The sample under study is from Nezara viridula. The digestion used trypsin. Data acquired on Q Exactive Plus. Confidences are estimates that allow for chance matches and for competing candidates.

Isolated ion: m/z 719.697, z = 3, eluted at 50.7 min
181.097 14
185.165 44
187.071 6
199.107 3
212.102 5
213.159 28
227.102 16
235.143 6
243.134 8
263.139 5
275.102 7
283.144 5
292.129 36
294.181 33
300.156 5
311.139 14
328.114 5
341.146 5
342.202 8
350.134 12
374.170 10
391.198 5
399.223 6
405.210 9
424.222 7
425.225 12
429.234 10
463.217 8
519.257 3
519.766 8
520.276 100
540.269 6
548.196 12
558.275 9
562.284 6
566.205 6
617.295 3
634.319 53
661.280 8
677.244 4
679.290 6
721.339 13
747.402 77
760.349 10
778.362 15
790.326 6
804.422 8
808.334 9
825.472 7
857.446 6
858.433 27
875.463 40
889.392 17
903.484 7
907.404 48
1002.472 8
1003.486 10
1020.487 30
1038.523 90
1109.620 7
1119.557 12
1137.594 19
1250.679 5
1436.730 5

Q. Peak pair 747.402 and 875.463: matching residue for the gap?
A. Observed difference: 128.061. Matching residue: glutamine (Q). Residue mass: 128.059.

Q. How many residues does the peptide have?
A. 18 residues.

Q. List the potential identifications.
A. VLESEYGELVYQLNPEFK
Chance of being right: 99%

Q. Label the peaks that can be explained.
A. 185.165 a2 | 187.071 int(GE) | 199.107 int(PE-28) | 212.102 int(NP) | 213.159 b2 | 227.102 int(PE) | 235.143 int(VY-28) | 243.134 int(LE) | 263.139 int(VY) | 292.129 int(YQ) | 294.181 y2 | 300.156 int(GEL) | 341.146 int(NPE) | 342.202 b3 | 350.134 int(EYG) | 374.170 int(PEF) | 391.198 int(VYQ) | 399.223 int(GELV) | 405.210 y3-18 | 429.234 b4 | 463.217 int(YGEL) | 519.257 int(YQLN) | 519.766 y8^2 | 520.276 y4 | 540.269 b5-18 | 558.275 b5 | 617.295 y5-17 | 634.319 y5 | 721.339 b6 | 747.402 y6 | 760.349 b7-18 | 778.362 b7 | 857.446 y7-18 | 858.433 y7-17 | 875.463 y7 | 889.392 b8-18 | 907.404 b8 | 1002.472 b9-18 | 1020.487 b9 | 1038.523 y8 | 1119.557 b10 | 1137.594 y9 | 1250.679 y10 | 1436.730 y12

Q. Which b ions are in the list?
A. b2, b3, b4, b5, b6, b7, b8, b9 and b10.

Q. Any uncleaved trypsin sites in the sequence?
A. None were missed.